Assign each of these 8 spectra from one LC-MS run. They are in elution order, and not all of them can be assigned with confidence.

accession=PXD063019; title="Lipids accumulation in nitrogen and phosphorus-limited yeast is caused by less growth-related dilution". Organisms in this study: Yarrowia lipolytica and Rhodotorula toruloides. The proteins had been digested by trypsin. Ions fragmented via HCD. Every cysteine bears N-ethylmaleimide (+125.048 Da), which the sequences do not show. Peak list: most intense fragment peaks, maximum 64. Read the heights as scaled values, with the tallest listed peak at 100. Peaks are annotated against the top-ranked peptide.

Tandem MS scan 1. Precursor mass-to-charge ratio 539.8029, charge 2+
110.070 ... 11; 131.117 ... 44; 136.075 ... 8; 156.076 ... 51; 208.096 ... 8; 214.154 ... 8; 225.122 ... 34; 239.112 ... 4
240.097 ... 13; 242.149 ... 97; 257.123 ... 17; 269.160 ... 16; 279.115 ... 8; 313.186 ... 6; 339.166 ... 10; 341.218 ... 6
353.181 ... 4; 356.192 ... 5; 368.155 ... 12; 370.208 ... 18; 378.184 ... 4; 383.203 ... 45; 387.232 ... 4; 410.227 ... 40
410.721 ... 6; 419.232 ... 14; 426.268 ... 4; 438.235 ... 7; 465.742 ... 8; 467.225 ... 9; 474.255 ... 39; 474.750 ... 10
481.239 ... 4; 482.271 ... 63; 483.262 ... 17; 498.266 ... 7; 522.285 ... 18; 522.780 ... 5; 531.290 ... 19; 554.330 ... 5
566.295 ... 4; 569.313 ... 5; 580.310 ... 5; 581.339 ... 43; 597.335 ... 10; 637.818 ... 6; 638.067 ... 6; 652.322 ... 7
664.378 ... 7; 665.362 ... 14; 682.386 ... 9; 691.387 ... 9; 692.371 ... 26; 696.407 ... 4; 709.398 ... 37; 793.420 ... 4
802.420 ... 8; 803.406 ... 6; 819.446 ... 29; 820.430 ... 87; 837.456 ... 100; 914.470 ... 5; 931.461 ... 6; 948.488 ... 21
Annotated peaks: y7 (837.456) | b2 (242.149) | y7-NH3 (820.430) | y4 (482.271) | y1 (156.076) | y3 (383.203) | y5 (581.339) | y6 (709.398) | b2-NH3 (225.122) | y6-NH3 (692.371) | y8-NH3 (948.488) | precursor-NH3²⁺ (531.290) | b3 (370.208) | y8²⁺ (483.262) | int QQ (257.123) | y2 (269.160) | y7²⁺ (419.232) | immonium H (110.070) | b5 (597.335) | y8-NH3²⁺ (474.750) | a2 (214.154) | b4 (498.266) | int VVN (313.186) | y7-NH3²⁺ (410.721) | b5-NH3 (580.310) | int QQV (356.192) | b3-NH3 (353.181) | b7-NH3 (793.420) | int VVNL (426.268) | b6 (696.407) | b4-NH3 (481.239)
Leading candidate: LQQQVVNLH
Conf.: very strong
Mods: none | Precursor mass error: -1.7 ppm | Intensity explained: 68% | Neutral mass: 1077.591 Da

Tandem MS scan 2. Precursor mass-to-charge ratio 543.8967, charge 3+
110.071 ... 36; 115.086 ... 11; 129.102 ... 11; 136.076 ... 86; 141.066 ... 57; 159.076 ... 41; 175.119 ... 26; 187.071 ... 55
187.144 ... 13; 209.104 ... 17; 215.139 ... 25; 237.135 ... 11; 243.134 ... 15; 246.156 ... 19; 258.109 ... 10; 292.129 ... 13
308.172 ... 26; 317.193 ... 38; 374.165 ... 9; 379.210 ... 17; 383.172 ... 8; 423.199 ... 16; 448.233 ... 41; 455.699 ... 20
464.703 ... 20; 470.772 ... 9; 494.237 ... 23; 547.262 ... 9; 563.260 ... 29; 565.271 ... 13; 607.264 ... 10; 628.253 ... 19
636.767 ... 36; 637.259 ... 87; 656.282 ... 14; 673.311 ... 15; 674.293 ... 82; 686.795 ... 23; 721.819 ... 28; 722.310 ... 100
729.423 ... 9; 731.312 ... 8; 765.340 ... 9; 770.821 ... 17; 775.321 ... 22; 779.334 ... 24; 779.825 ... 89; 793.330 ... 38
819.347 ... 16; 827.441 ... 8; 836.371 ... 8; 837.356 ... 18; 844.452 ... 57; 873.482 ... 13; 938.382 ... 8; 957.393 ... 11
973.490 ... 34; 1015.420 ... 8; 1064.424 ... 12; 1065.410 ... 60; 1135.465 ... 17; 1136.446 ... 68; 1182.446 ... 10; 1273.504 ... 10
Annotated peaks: y12²⁺ (722.310) | y13²⁺ (779.825) | y10²⁺ (637.259) | immonium Y (136.076) | y6 (674.293) | y9 (1136.446) | y8 (1065.410) | b2 (187.071) | y4 (448.233) | a2 (159.076) | b7 (793.330) | y3 (317.193) | immonium H (110.071) | y5 (563.260) | int AVH (308.172) | y1 (175.119) | b5 (494.237) | y11²⁺ (686.795) | b7-H2O (775.321) | y10-H2O²⁺ (628.253) | y2 (246.156) | y7 (837.356) | int HA (209.104) | y13-H2O²⁺ (770.821) | int AVHA (379.210) | y7-H2O (819.347) | int DAVH (423.199) | y6-H2O (656.282) | b6 (565.271) | int VH (237.135) | b3 (258.109) | y10 (1273.504) | b10 (1182.446) | b6-H2O (547.262) | a7 (765.340) | b8-H2O (938.382)
Leading candidate: ADAVHACYQ(-nh3)DMAAR
Conf.: moderate
Neutral mass: 1628.668 Da

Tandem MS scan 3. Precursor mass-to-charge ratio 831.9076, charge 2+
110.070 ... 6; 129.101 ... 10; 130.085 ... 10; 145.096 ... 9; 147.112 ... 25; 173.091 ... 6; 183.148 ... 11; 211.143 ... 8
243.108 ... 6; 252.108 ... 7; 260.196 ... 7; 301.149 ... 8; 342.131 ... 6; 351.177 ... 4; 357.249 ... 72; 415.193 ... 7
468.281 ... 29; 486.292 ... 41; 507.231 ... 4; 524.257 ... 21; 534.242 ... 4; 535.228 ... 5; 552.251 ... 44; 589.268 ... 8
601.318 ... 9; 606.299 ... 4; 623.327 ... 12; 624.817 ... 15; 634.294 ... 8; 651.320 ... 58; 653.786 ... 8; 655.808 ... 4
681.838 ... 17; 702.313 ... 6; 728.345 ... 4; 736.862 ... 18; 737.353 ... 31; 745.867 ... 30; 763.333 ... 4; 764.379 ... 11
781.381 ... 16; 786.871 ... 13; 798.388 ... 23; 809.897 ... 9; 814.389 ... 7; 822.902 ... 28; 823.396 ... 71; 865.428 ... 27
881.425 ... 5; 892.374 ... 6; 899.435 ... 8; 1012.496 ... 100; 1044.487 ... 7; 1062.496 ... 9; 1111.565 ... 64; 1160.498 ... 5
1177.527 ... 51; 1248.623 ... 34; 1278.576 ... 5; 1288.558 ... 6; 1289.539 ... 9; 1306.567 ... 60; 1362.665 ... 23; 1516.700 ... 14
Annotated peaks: y8 (1012.496) | y3 (357.249) | precursor-NH3²⁺ (823.396) | y9 (1111.565) | b11 (1306.567) | b6 (651.320) | b10 (1177.527) | b5 (552.251) | y4 (486.292) | y10 (1248.623) | y12-NH3²⁺ (737.353) | y12²⁺ (745.867) | y4-H2O (468.281) | precursor-H2O²⁺ (822.902) | y7 (865.428) | y1 (147.112) | y11 (1362.665) | b7 (798.388) | a5 (524.257) | y12-H2O²⁺ (736.862) | y11²⁺ (681.838) | y13²⁺ (781.381) | y10²⁺ (624.817) | b13 (1516.700) | a6 (623.327) | int PI-CO (183.148) | y6 (764.379) | y1-H2O (129.101) | y1-NH3 (130.085) | y5 (601.318) | a2 (145.096) | b9 (1062.496) | b11-NH3 (1289.539) | b8 (899.435) | int PI (211.143) | b10²⁺ (589.268) | b6-NH3 (634.294) | b3 (301.149) | b11²⁺ (653.786) | b4 (415.193) | b9-H2O (1044.487) | int NH (252.108) | y2 (260.196) | int DEP (342.131) | b2 (173.091) | b11-H2O (1288.558) | immonium H (110.070) | b12²⁺ (702.313) | int QN (243.108) | a11 (1278.576) | b8-H2O (881.425) | b10-NH3 (1160.498) | b5-NH3 (535.228) | int NHV (351.177) | b5-H2O (534.242)
Leading candidate: TAQNHVFTYDEPIK
Conf.: very strong
Mods: none | Precursor mass error: -2.6 ppm | Intensity explained: 96% | Neutral mass: 1661.801 Da

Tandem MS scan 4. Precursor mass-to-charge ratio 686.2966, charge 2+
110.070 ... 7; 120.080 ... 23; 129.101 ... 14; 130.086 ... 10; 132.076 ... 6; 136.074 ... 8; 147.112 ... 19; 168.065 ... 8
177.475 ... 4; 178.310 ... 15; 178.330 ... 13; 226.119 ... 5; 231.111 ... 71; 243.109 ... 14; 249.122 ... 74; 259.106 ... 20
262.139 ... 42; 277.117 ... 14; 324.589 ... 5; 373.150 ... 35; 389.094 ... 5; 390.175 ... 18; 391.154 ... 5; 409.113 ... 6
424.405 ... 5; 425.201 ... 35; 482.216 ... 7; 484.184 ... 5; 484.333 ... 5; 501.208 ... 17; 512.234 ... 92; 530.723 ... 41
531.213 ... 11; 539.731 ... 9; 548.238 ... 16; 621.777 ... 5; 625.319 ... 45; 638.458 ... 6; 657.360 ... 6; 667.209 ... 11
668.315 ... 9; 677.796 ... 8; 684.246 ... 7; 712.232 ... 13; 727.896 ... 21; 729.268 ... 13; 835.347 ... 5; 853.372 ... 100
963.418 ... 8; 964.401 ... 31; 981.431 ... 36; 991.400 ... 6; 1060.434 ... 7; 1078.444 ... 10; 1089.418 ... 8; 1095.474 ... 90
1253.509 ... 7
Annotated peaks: y6 (853.372) | y4 (512.234) | y8 (1095.474) | a2 (249.122) | y5 (625.319) | y2 (262.139) | y7 (981.431) | y3 (425.201) | b3-H2O (373.150) | y7-NH3 (964.401) | immonium F (120.080) | b2-H2O (259.106) | y1 (147.112) | int FNQ (390.175) | b4-H2O (501.208) | y8²⁺ (548.238) | int NQ (243.109) | b2 (277.117) | y1-H2O (129.101) | b5-H2O (729.268) | y8-NH3 (1078.444) | y1-NH3 (130.086) | y8-NH3²⁺ (539.731) | y7-H2O (963.418) | immonium Y (136.074) | y7-H2O²⁺ (482.216) | b3 (391.154) | y9²⁺ (621.777)
Leading candidate: EFNQCLSYDK
Conf.: very strong
Mods: only the fixed ones | Precursor mass error: -1.9 ppm | Intensity explained: 71% | Neutral mass: 1370.579 Da

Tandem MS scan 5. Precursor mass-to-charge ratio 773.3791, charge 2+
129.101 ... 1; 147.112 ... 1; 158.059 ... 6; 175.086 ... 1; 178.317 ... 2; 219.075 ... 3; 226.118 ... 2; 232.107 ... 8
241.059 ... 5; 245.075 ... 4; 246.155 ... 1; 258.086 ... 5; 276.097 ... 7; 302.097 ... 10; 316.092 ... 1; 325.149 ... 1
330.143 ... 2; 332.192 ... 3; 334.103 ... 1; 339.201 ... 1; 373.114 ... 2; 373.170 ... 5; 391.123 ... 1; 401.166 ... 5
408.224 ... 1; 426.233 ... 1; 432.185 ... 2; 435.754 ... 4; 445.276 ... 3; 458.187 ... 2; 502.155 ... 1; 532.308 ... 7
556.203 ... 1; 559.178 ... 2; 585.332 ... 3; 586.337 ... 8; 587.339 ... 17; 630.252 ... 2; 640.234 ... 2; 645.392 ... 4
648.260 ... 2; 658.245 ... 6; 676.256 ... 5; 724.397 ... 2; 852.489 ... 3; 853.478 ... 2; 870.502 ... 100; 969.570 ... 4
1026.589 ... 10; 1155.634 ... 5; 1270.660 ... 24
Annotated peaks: y8 (870.502) | y12 (1270.660) | int DEG (302.097) | y10 (1026.589) | b2 (276.097) | y5 (532.308) | b6-H2O (658.245) | b2-H2O (258.086) | int DEGV (401.166) | b6 (676.256) | y11 (1155.634) | y9 (969.570) | y8²⁺ (435.754) | y6 (645.392) | int DE (245.075) | y3 (332.192) | y8-H2O (852.489) | y4 (445.276) | int PQ (226.118) | y8-NH3 (853.478) | b3-H2O (373.114) | a6 (648.260) | b5-H2O (559.178) | y1-H2O (129.101) | b3 (391.123) | int PQLS (426.233) | y1 (147.112) | int PQL (339.201) | int W(diox)D (334.103) | b4-H2O (502.155)
Leading candidate: GW(diox)DEGVPQLSLGQK
Conf.: strong
Mods: dioxidation on W2 | Precursor mass error: -2.2 ppm | Intensity explained: 75% | Neutral mass: 1544.744 Da

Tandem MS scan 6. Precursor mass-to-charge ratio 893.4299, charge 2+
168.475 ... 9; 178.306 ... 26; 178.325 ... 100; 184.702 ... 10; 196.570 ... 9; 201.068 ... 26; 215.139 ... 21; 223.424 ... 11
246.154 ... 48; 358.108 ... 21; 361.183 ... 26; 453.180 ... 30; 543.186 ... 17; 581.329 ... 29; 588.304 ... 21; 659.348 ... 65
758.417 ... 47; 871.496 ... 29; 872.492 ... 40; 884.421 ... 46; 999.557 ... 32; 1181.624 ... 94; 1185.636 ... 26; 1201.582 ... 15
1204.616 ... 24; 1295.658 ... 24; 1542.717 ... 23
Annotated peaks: y6 (659.348) | y2 (246.154) | y7 (758.417) | precursor-NH3²⁺ (884.421) | y8 isotope (872.492) | y9 (999.557) | b3-H2O (453.180) | y8 (871.496) | y11 (1185.636) | y3 (361.183) | y13 (1542.717) | int CE (358.108) | y5 (588.304) | a2 (215.139)
Leading candidate: EICEGQ(deam)QLVANIDAR as its M+1 isotope
Conf.: strong
Mods: deamidation on Q6 | Intensity explained: 55% | Neutral mass: 1784.845 Da (M+1 peak)

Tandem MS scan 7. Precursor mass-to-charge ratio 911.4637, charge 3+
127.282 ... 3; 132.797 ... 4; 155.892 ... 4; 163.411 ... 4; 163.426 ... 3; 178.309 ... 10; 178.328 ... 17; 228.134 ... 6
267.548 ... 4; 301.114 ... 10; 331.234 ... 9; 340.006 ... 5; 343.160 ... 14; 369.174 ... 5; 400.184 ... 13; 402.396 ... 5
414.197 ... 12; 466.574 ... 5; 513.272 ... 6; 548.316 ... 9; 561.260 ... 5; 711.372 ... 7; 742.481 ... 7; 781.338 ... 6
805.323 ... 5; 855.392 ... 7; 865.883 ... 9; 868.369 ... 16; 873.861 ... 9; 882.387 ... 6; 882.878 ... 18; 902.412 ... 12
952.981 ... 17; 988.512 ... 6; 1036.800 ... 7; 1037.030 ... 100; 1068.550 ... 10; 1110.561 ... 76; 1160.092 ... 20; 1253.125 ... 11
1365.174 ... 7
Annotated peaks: y20²⁺ (1037.030) | y21²⁺ (1110.561) | y22²⁺ (1160.092) | y18²⁺ (952.981) | b3 (343.160) | int NDAV (400.184) | b4 (414.197) | y24²⁺ (1253.125) | int NDA (301.114) | y3 (331.234) | y8 (742.481) | b5 (513.272) | y19²⁺ (988.512) | b2 (228.134)
Leading candidate: INDAVFPACQGGPH(ox)NNTIAAVAVALK
Conf.: very weak
Lower-ranked matches: INDAVFPACQGGP(ox)HNNTIAAVAVALK (very weak)
Positional isomers that this scan does not fully resolve.
Neutral mass: 2731.369 Da

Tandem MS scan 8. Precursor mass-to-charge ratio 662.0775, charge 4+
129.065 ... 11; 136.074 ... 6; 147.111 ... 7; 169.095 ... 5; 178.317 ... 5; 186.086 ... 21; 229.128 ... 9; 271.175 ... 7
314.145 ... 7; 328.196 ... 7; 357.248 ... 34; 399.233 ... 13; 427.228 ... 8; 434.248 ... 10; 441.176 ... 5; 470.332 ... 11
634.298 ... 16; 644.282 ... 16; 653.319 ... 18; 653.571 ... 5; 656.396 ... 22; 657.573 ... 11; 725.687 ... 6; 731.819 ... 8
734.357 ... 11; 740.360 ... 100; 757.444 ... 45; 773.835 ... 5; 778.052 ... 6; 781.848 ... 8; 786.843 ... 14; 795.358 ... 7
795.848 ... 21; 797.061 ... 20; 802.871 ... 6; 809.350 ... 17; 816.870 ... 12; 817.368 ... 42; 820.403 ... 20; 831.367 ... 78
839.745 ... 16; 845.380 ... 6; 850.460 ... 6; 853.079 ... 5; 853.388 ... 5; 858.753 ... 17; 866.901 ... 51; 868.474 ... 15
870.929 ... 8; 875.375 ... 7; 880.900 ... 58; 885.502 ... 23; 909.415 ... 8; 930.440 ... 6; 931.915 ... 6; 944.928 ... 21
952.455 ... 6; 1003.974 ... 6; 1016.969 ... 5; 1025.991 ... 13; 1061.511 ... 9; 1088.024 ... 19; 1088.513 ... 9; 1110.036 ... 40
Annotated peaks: no assignments
Leading candidate: unidentified
Neutral mass: 2644.281 Da